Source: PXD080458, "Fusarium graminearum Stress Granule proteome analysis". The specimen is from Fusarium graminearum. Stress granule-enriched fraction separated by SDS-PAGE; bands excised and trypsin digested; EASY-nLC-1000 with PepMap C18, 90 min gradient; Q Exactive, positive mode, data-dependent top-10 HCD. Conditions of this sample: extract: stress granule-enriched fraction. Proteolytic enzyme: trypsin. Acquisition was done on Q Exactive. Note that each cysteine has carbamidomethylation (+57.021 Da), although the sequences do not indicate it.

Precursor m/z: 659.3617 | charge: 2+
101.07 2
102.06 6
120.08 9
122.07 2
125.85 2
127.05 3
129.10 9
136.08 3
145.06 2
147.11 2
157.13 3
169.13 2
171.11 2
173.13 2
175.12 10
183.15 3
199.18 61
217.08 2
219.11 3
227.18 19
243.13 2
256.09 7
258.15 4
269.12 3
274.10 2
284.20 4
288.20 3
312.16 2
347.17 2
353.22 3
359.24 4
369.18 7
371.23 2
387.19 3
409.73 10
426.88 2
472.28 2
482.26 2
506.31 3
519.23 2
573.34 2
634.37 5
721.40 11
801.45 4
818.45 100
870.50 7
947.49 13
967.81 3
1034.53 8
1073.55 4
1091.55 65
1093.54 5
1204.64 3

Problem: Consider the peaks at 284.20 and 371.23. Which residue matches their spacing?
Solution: For a gap of 87.03, the match is serine (S), with residue mass 87.03.

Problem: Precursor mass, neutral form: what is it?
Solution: 1316.709 Da, where the mass equals 2 times (m/z − 1.00728).

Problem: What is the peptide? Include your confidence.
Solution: LIGSEPSGAFALR 99%

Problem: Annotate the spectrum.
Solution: 175.12: y1+, 288.20: y2+, 359.24: y3+, 506.31: y4+, 634.37: y6+, 721.40: y7+, 818.45: y8+, 409.73: y8++, 947.49: y9+, 1034.53: y10+, 1091.55: y11+, 1204.64: y12+, 227.18: b2+, 284.20: b3+, 371.23: b4+, 1073.55: y11-H2O+, 353.22: b4-H2O+, 482.26: b5-H2O+, 199.18: a2+, 127.05: int GS-H2O, 145.06: int GS, 171.11: int IG, 217.08: int SE, 219.11: int AF, 256.09: int GSE-H2O, 258.15: int IGS, 274.10: int GSE, 387.19: int IGSE, 102.06: imm(E), 120.08: imm(F)

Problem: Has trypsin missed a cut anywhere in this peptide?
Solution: No missed cleavages.